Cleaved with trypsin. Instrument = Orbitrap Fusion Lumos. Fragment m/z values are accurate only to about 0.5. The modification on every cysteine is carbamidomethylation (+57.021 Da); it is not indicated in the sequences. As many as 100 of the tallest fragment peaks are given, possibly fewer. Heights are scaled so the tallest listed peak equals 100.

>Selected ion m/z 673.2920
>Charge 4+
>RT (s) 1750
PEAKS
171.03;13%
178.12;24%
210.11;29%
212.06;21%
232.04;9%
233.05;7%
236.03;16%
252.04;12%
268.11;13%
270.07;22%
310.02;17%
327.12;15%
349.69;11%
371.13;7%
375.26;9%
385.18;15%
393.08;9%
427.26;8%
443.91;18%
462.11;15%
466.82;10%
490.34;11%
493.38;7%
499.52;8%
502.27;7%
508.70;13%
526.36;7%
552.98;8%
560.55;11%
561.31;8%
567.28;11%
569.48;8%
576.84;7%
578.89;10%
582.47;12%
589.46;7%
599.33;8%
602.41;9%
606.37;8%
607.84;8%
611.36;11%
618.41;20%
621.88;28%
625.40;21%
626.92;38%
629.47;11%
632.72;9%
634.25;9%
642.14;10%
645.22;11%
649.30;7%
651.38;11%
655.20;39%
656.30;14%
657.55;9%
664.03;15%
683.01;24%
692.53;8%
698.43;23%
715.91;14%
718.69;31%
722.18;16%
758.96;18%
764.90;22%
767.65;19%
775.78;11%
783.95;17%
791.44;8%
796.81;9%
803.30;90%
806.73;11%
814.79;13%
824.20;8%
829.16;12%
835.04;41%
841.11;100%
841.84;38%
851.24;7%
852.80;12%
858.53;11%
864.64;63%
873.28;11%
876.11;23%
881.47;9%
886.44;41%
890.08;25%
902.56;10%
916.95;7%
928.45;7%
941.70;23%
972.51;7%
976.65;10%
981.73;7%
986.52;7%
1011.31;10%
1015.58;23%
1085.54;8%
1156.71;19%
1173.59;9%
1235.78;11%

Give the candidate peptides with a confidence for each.
VAIDESGHMTDVAEGYEGMHADEAR
Reliability: very strong
Other possibilities: nothing close

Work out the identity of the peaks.
- y3, 375.26
- y4, 490.34
- y6, 698.43
- y8, 886.44
- y8++, 443.91
- y9, 1015.58
- y11, 1235.78
- y12++, 683.01
- y13++, 718.69
- y16++, 876.11
- y17++, 941.70
- y22+++, 803.30
- y23+++, 841.11
- y24+++, 864.64
- b11, 1156.71
- b13++, 664.03
- b8-H2O, 791.44
- b13-H2O++, 655.20

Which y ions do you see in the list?
y3, y4, y6, y8, y9, y11, y12, y13, y16, y17, y22, y23 and y24.

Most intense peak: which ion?
The ion y23+++ gives the peak at m/z 841.11; it corresponds to the last 23 residues (IDESGHMTDVAEGYEGMHADEAR), charge 3+.

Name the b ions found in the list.
b11 and b13.